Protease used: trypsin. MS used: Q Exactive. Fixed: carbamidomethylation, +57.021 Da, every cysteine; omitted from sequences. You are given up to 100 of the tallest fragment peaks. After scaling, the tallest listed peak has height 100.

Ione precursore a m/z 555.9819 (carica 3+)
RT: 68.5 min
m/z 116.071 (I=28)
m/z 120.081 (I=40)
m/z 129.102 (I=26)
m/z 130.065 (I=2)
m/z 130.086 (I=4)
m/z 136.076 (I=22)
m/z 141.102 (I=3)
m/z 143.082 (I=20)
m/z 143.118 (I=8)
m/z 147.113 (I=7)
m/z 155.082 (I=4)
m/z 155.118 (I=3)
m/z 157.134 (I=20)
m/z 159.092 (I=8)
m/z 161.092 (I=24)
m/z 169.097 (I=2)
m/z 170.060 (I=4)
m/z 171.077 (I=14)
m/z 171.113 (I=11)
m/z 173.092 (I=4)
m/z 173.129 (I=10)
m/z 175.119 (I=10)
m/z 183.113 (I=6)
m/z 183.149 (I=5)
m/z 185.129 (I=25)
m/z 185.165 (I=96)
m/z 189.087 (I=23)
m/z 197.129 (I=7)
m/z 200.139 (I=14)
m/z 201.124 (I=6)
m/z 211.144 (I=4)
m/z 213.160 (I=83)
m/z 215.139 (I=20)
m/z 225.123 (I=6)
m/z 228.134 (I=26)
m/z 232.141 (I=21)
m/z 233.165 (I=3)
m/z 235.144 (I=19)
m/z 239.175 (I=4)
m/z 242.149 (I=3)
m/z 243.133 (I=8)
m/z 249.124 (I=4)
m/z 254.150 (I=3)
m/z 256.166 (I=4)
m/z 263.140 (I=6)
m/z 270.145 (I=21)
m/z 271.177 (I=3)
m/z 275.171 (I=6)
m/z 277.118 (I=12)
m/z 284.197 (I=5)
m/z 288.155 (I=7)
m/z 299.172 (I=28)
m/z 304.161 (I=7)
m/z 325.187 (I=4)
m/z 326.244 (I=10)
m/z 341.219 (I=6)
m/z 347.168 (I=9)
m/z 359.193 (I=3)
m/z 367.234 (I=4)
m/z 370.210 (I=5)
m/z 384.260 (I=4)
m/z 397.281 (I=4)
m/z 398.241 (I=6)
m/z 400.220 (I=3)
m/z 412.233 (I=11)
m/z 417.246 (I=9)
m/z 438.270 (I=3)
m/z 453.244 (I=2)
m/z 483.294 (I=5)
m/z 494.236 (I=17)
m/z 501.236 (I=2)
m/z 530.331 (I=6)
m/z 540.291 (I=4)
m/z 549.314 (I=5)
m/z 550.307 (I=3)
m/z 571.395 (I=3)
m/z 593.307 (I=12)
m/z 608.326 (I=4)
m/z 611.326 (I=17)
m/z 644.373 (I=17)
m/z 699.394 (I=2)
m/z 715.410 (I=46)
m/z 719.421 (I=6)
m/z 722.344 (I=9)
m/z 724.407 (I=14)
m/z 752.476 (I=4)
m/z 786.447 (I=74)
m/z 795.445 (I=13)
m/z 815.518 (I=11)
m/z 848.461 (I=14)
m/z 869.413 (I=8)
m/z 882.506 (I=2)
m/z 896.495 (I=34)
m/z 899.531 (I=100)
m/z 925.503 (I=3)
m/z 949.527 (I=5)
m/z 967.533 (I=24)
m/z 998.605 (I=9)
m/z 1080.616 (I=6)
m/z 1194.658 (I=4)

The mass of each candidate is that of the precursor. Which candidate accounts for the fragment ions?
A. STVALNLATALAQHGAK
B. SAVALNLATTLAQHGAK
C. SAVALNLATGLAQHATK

Option: A; peptide: STVALNLATALAQHGAK.

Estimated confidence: near certain
Ion assignments: 896.495 y9 | 129.102 y1-H2O | 967.533 y10 | 161.092 a2 | 189.087 b2 | 270.145 b3-H2O | 611.326 y6 | 171.077 b2-H2O | 724.407 y7 | 200.139 y2-H2O | 795.445 y8 | 412.233 y4 | 147.113 y1 | 288.155 b3 | 275.171 y3 | 201.124 y2-NH3 | 1080.616 y11 | 949.527 y10-H2O | 1194.658 y12 | 130.086 y1-NH3 | 540.291 y5 | 925.503 b10-NH3 | 550.307 precursor-NH3+++ | 359.193 b4